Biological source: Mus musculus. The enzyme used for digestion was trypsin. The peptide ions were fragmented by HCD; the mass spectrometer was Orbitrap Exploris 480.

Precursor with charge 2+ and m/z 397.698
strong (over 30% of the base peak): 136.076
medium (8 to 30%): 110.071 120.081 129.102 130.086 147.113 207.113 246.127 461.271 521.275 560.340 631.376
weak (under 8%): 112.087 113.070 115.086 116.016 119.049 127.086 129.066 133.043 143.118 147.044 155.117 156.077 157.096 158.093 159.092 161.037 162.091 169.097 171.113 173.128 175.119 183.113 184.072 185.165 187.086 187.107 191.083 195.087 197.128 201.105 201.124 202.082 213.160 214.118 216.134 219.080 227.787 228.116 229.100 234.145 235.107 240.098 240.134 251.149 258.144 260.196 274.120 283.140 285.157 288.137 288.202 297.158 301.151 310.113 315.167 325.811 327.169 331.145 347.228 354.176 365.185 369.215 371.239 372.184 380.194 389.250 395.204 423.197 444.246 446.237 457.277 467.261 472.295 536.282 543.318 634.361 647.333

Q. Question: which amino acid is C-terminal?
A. Lysine, symbol K.

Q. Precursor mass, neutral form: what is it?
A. The calculation (m/z − 1.00728) × 2 returns 793.381 Da.

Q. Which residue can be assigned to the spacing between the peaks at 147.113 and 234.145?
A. The residue matching the gap of 87.032 is serine (S), residue mass 87.032.

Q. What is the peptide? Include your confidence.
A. C(cam)IGVMSK (99%)

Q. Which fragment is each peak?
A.
129.102: y1-H2O
130.086: y1-NH3
133.043: a1
147.113: y1
216.134: y2-H2O
234.145: y2
246.127: a2
274.120: b2
331.145: b3
365.185: y3
521.275: y5
634.361: y6

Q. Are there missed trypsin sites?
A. Zero.

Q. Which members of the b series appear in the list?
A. b2 and b3.

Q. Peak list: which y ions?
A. y1, y2, y3, y5 and y6.